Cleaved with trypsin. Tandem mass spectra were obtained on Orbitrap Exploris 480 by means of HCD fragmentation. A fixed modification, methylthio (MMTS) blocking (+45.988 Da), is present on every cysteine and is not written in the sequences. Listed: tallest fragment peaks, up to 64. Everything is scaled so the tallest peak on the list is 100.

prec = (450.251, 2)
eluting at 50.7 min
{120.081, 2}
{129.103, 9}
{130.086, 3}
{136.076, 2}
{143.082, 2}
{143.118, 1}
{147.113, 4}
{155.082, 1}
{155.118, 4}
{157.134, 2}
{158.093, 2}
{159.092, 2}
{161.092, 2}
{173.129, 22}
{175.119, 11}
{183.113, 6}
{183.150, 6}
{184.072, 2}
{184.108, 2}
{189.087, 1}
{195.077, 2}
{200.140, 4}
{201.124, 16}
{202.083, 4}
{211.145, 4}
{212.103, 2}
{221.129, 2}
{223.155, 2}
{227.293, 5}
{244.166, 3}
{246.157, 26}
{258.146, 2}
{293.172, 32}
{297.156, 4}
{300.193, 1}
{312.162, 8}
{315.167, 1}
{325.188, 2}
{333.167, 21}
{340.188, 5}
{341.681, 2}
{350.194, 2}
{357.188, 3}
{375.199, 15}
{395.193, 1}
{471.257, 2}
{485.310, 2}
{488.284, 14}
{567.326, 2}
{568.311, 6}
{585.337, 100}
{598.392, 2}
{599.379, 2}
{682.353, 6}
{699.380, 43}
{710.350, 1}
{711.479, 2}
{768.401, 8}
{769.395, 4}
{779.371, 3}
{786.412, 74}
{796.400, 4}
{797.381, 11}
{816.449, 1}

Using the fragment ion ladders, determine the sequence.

With a charge of 2+, the precursor at m/z 450.251 amounts to 898.487 Da as a neutral molecule.

Reading the y ions from the C-terminus, with water plus a proton (19.018) as the start:
y1 175.119: +156.101 = R
y2 246.157: +71.038 = A
y3 375.199: +129.042 = E
y4 488.284: +113.085 = L/I
y5 585.337: +97.053 = P
y6 699.380: +114.043 = N
y7 786.412: +87.032 = S
From the last y ion to the whole peptide (MH+): 113.08 = L/I

b series, N-terminal residue first, counted from a proton (1.007):
b2 201.124: +200.117 = maybe L/I + S, or T + V; order not shown
b3 315.167: +114.043 = N

ISNPLEAR, calculated mass 898.487 Da, is the peptide that was matched. The mass differences alone cannot distinguish L from I.

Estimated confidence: firm
Fragment annotation: {"y1 +R": 175.119, "y2 +A": 246.157, "y3 +E": 375.199, "y4 +L": 488.284, "y5 +P": 585.337, "y5++": 293.172, "y6 +N": 699.380, "y6++": 350.194, "y7 +S": 786.412, "b2 +IS": 201.124, "b3 +N": 315.167, "y1-NH3": 158.093, "y3-H2O": 357.188, "y4-NH3": 471.257, "y5-H2O": 567.326, "y5-NH3": 568.311, "y6-NH3": 682.353, "y6-NH3++": 341.681, "y7-H2O": 768.401, "b2-H2O": 183.113, "b3-H2O": 297.156, "b4-NH3": 395.193, "a2": 173.129, "int PL-CO": 183.150, "int SN-H2O": 184.072, "int NP-CO": 184.108, "int SN": 202.083, "int PL": 211.145, "int NP": 212.103, "int NPL": 325.188, "int PLE": 340.188}